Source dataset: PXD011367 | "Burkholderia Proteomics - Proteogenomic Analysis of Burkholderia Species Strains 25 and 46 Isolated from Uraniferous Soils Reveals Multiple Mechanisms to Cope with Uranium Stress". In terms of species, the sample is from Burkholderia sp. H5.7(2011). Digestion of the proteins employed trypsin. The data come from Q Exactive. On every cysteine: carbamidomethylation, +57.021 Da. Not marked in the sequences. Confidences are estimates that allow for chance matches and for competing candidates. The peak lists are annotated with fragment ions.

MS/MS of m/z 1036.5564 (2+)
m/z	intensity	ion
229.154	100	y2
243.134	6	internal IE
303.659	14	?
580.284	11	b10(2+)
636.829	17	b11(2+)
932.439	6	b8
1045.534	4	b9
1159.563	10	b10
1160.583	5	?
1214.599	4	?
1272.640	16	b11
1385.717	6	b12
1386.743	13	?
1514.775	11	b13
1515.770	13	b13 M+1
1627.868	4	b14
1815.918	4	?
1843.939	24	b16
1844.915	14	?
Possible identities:
* SVYVRDPDLNLIEISEPI (0.90)
Modifications: none
Theoretical neutral mass: 2071.0837 Da
Explained intensity: 81%
Backbone bonds with an ion: 8 of 17
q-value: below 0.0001
Order not fixed by the main ion series: S1-D8, S15-E16, P17-I18